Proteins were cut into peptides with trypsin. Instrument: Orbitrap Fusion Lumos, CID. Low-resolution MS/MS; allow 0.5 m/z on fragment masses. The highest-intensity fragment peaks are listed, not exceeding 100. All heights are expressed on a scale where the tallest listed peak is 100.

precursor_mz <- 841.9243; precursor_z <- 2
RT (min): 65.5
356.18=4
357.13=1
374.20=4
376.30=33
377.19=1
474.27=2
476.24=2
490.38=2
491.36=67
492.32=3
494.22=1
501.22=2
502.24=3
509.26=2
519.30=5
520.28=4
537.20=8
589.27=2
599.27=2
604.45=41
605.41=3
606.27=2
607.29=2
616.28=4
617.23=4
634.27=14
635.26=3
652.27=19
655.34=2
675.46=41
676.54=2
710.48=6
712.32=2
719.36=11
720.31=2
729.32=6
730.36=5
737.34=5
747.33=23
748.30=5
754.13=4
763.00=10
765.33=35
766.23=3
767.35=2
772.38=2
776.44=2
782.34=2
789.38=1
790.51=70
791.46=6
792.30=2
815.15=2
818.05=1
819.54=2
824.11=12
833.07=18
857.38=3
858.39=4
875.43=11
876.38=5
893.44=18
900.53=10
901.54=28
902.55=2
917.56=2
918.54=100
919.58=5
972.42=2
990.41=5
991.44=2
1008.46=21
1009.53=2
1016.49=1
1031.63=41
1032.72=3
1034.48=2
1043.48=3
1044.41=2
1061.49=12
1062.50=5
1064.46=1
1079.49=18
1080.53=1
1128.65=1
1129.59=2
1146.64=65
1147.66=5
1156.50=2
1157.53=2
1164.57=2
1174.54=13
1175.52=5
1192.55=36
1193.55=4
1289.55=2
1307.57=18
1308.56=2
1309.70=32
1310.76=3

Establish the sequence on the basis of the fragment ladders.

Neutral precursor mass: 1681.834 Da, from m/z 841.9243 at charge 2+.

y ions: C-terminus first, starting mass water plus a proton (19.018):
y1 376.30: +357.28 = K(+229.16)
y2 491.36: +115.06 = D
y3 604.45: +113.09 = L/I
y4 675.46: +71.01 = A
y5 790.51: +115.05 = D
y6 918.54: +128.03 = Q
y7 1031.63: +113.09 = L/I
y8 1146.64: +115.01 = D
y9 1309.70: +163.06 = Y
From the final y ion to the whole peptide (MH+): 373.14 = an unassigned stretch

b fragments, read from the N-terminus, starting with one proton (1.007):
b(n) 374.20: +373.19 = an unassigned stretch
b(n) 537.20: +163.00 = Y
b(n) 652.27: +115.07 = D
b(n) 765.33: +113.06 = L/I
b(n) 893.44: +128.11 = Q
b(n) 1008.46: +115.02 = D
b(n) 1079.49: +71.03 = A
b(n) 1192.55: +113.06 = L/I
b(n) 1307.57: +115.02 = D
Between the last b ion and the whole peptide (MH+ - H2O): 357.26 = K(+229.16)

The steps fix [373.19 Da]YDLQDALDK[+229.1629], where a mass stands for residues that they leave open. L is written for L/I.

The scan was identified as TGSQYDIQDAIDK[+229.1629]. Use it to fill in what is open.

- TGSQ: calculated 373.160, observed 373.19
The peptide's calculated mass is 1681.836 Da.

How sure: very high
Fragment assignments: {"356.18": "b4-H2O", "374.20": "b4", "376.30": "y1", "377.19": "y1 M+1", "491.36": "y2", "492.32": "y2 M+1", "519.30": "b5-H2O", "537.20": "b5", "604.45": "y3", "605.41": "y3 M+1", "634.27": "b6-H2O", "652.27": "b6", "655.34": "y9++", "675.46": "y4", "676.54": "y4 M+1", "719.36": "y10++", "737.34": "a7", "747.33": "b7-H2O", "763.00": "y11++", "765.33": "b7", "766.23": "b7 M+1", "790.51": "y5", "833.07": "p-H2O++", "875.43": "b8-H2O", "893.44": "b8", "900.53": "y6-H2O", "901.54": "y6-NH3", "902.55": "y6-NH3 M+1", "918.54": "y6", "919.58": "y6 M+1", "990.41": "b9-H2O", "1008.46": "b9", "1009.53": "b9 M+1", "1031.63": "y7", "1032.72": "y7 M+1", "1061.49": "b10-H2O", "1079.49": "b10", "1080.53": "b10 M+1", "1129.59": "y8-NH3", "1146.64": "y8", "1147.66": "y8 M+1", "1174.54": "b11-H2O", "1192.55": "b11", "1193.55": "b11 M+1", "1307.57": "b12", "1308.56": "b12 M+1", "1309.70": "y9", "1310.76": "y9 M+1"}